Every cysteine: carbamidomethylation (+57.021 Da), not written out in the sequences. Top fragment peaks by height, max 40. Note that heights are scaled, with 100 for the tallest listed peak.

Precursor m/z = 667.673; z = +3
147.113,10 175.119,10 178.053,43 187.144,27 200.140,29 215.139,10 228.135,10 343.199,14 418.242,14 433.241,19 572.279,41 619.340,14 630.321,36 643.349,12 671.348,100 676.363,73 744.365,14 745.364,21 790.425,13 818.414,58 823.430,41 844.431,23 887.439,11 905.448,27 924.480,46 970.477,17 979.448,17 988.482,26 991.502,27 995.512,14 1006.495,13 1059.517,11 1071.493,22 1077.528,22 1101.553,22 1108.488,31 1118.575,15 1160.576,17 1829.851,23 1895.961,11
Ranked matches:
1. RGETQVFSTATFGSVGSAAK	0.99
Chemical formula: C86H137N25O30; Monoisotopic mass: 1999.9963 Da; Intensity explained: 60%; Backbone bonds with an ion: 11 of 19; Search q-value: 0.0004; Species: Nematostella vectensis; Precursor neutral mass: 1999.997 Da; Order not fixed by the main ion series: R1-Q5, S14-V15, G16-A19
Peak assignments:
147.113	y1
433.241	y5
619.340	y7
676.363	y8
823.430	y9
924.480	y10
995.512	y11
572.279	b5
671.348	b6
818.414	b7
905.448	b8
1006.495	b9
1077.528	b10
200.140	y2-H2O
887.439	b8-H2O
988.482	b9-H2O
1059.517	b10-H2O
1160.576	b11-H2O
643.349	a6
790.425	a7
228.135	internal QV

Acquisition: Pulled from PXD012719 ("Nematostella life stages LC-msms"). Organism(s): Nematostella vectensis. The proteins were cleaved with trypsin. Instrument used: Q Exactive. Note that fragments of known charge are reported as if singly charged.